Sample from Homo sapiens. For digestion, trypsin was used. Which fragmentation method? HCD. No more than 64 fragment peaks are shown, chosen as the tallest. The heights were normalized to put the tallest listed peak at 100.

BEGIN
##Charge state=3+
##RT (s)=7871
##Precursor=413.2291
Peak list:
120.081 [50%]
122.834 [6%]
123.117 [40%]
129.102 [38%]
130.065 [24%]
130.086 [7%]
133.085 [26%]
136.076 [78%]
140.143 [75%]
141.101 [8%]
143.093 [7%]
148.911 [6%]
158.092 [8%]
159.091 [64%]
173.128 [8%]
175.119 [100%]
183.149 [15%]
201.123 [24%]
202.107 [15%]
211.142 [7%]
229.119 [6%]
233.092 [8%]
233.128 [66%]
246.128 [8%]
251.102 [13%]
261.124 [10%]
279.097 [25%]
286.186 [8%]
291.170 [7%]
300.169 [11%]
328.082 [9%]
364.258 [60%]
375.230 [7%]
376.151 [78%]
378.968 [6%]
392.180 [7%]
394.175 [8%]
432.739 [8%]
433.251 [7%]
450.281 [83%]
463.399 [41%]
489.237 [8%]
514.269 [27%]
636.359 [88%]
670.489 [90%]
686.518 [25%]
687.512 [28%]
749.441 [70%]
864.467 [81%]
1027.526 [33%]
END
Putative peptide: LPYDLWFKR
Confidence in the match: firm, 99%
PTMs: none; Explained intensity: 64%; Bond coverage: 6 of 8; Protein: TBC1 domain family member 7 (TBC1D7, Q9P0N9); Protein positions: 201-209
Assignments: {"175.119": "y1+", "450.281": "y3+", "636.359": "y4+", "749.441": "y5+", "375.230": "y5++", "864.467": "y6+", "432.739": "y6++", "1027.526": "y7+", "514.269": "y7++", "211.142": "b2+", "489.237": "b4+", "158.092": "y1-NH3+", "286.186": "y2-NH3+", "433.251": "y3-NH3+", "183.149": "a2+", "201.123": "internal DL-CO", "229.119": "internal DL", "233.128": "internal PY-CO", "251.102": "internal YD-CO", "261.124": "internal PY", "279.097": "internal YD", "300.169": "internal LW", "376.151": "internal PYD", "392.180": "internal YDL", "120.081": "imm F", "136.076": "imm Y", "159.091": "imm W"}